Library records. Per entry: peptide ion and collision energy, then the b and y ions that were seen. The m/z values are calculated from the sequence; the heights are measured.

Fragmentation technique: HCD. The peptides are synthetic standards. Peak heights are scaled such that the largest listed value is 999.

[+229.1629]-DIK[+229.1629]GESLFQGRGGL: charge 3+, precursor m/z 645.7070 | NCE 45
132.102 (150) y1
189.123 (80) y2
246.145 (40) y3
345.197 (999) b1
402.246 (30) y4
408.273 (60) b3++
436.784 (60) b4++
458.281 (200) b2
459.267 (100) y5
501.305 (250) b5++
544.821 (370) b6++
601.363 (140) b7++
674.897 (60) b8++
734.394 (80) y7
738.927 (20) b9++
739.420 (60) y12++
767.438 (10) b10++
795.962 (40) y13++
845.488 (20) b11++
847.478 (40) y8
934.510 (90) y9
1063.553 (20) y10
1088.635 (10) b6
1120.575 (80) y11

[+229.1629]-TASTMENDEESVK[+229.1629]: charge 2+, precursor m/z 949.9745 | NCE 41
331.218 (659) b1
376.276 (999) y1
402.255 (380) b2
475.344 (220) y2
489.287 (420) b3
562.376 (380) y3
590.335 (539) b4
691.419 (130) y4
721.375 (210) b5
820.461 (190) y5
850.418 (220) b6
935.488 (110) y6
964.461 (120) b7
1049.531 (110) y7
1079.488 (290) b8
1208.530 (100) b9
1424.605 (80) b11

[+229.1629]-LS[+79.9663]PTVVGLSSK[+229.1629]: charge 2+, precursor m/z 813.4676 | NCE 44
343.254 (999) b1
376.276 (729) y1
463.308 (470) y2
510.253 (50) b2
550.340 (689) y3
663.424 (240) y4
720.445 (719) y5
819.514 (390) y6
918.582 (90) y7
1019.630 (40) y8
1116.683 (150) y9

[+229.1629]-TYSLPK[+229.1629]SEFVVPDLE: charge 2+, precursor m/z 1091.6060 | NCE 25
331.218 (10) b1
473.224 (180) y4
572.293 (40) y5
581.313 (10) b3
682.895 (30) b8++
694.397 (50) b4
756.429 (50) b9++
805.963 (210) b10++
855.498 (999) b11++
904.024 (10) b12++
961.537 (210) b13++
1018.079 (120) b14++
1488.815 (10) y11
1709.988 (20) b11

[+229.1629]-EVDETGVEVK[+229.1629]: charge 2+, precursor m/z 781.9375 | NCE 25
359.213 (360) b1
376.276 (519) y1
458.281 (220) b2
475.344 (420) y2
573.308 (999) b3
604.387 (280) y3
702.351 (340) b4
760.477 (340) y5
803.398 (160) b5
861.524 (240) y6
959.488 (150) b7
990.567 (599) y7
1088.531 (270) b8
1105.594 (100) y8
1187.599 (150) b9
1204.662 (160) y9

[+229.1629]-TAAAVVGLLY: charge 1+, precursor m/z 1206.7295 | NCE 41
331.218 (180) b1
402.255 (350) b2
473.292 (829) b3
544.329 (999) b4
643.398 (370) b5
742.466 (100) b6
799.488 (120) b7

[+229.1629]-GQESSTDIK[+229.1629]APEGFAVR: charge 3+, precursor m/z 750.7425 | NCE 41
175.119 (939) y1
274.187 (90) y2
287.192 (250) b1
345.224 (80) y3
415.250 (340) b2
492.293 (40) y4
544.293 (460) b3
549.314 (669) y5
602.356 (80) y9++
631.325 (200) b4
658.898 (500) y10++
678.357 (50) y6
702.890 (490) b9++
716.411 (60) y11++
718.357 (130) b5
738.409 (310) b10++
775.410 (589) y7
810.451 (30) y13++
819.405 (110) b6
846.447 (430) y8
851.457 (100) b12++
853.967 (60) y14++
879.967 (180) b13++
934.432 (999) b7
953.502 (90) b14++
989.020 (40) b15++
1038.554 (80) b16++
1047.516 (460) b8
1203.705 (110) y9
1316.789 (60) y10
1431.816 (30) y11

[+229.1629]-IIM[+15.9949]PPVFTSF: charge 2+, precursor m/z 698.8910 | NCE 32
166.086 (90) y1
253.118 (180) y2
343.254 (50) b1
354.166 (30) y3
456.338 (140) b2
501.234 (20) y4
603.374 (999) b3
700.427 (40) b4
794.408 (50) y7
896.548 (400) b6
1043.616 (150) b7
1144.664 (40) b8

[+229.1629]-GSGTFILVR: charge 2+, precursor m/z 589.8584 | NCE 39
175.119 (999) y1
274.187 (80) y2
287.192 (100) b1
374.224 (50) b2
387.271 (60) y3
403.250 (10) y7++
431.245 (50) b3
500.355 (40) y4
532.293 (290) b4
647.424 (40) y5
679.361 (819) b5
792.445 (559) b6
805.493 (50) y7
892.525 (50) y8
905.529 (280) b7
1004.598 (90) b8

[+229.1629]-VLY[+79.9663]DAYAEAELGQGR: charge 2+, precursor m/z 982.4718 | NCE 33
175.119 (210) y1
232.140 (120) y2
329.239 (999) b1
360.199 (50) y3
417.220 (240) y4
442.323 (410) b2
530.305 (410) y5
659.347 (120) y6
685.352 (150) b3
730.384 (400) y7
800.379 (729) b4
859.427 (160) y8
871.416 (290) b5
930.464 (270) y9
1034.480 (300) b6
1093.527 (180) y10
1105.517 (180) b7
1164.564 (699) y11
1234.559 (220) b8
1279.591 (150) y12
1305.597 (110) b9
1434.639 (170) b10
1522.621 (150) y13
1547.723 (90) b11
1604.745 (20) b12
1635.705 (310) y14
1789.825 (50) b14

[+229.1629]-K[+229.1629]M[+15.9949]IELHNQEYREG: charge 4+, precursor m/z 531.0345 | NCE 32
294.218 (60) b1++
361.183 (70) y3
367.735 (50) b2++
409.583 (180) b6+++
424.277 (90) b3++
447.597 (360) b7+++
488.799 (939) b4++
490.283 (220) b8+++
516.728 (180) y8++
524.246 (589) y4
533.297 (110) b9+++
545.341 (999) b5++
573.270 (290) y9++
613.870 (280) b6++
653.289 (509) y5
670.892 (80) b7++
781.348 (450) y6
895.390 (500) y7
1032.449 (30) y8
1089.674 (30) b5

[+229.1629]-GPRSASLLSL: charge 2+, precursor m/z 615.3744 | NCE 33
132.102 (90) y1
219.134 (440) y2
287.192 (40) b1
332.218 (40) y3
349.711 (20) b5++
393.227 (80) b6++
449.769 (340) b7++
506.311 (999) b8++
540.346 (20) b3
549.827 (839) b9++
698.415 (10) b5
785.447 (30) b6
898.531 (140) b7
943.557 (20) y9
1011.615 (140) b8
1098.647 (30) b9

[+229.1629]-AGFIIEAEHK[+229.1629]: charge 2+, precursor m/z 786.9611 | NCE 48
301.207 (390) b1
358.229 (749) b2
376.276 (430) y1
505.297 (999) b3
513.335 (240) y2
618.381 (450) b4
642.377 (40) y3
713.414 (50) y4
731.465 (140) b5
842.457 (20) y5
860.508 (140) b6
931.545 (50) b7
955.541 (10) y6
1060.588 (20) b8

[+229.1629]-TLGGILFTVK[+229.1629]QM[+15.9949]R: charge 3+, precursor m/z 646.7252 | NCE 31
175.119 (666) y1
331.218 (666) b1
671.429 (999) b5
744.981 (999) b10++
784.513 (666) b6
804.479 (333) y12++
809.011 (333) b11++
882.528 (666) b12++